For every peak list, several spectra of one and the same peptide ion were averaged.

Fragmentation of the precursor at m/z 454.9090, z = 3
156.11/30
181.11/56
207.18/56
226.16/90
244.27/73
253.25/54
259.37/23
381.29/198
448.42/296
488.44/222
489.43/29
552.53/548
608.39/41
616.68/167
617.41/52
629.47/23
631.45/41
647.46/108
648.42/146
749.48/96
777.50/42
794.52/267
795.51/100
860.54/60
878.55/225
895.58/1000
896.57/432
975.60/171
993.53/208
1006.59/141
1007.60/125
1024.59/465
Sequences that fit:
- LQPETEQRPHK (0.98)
PTMs: none
Formula: C58H95N19O19
Intensity explained: 72%
Protein: Sucrose-phosphatase 1 (SPP1, Q9FQ11)
Protein positions: 119-129
Species: Zea mays
Residues whose order the peaks leave open: L1-P3, E6-R8, P9-K11
Assigned peaks:
  381.29 y3
  794.52 y6
  895.58 y7
  448.42 y7 2+
  1024.59 y8
  648.42 y5-NH3
  777.50 y6-NH3
  878.55 y7-NH3
  1006.59 y8-H2O
  552.53 y9-H2O 2+
  616.68 y10-H2O 2+ or y10-NH3 2+
  795.51 y6 13C
  896.57 y7 13C

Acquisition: organism=Zea mays. The fragmentation method was HCD. Fragment m/z values are accurate only to about 0.5.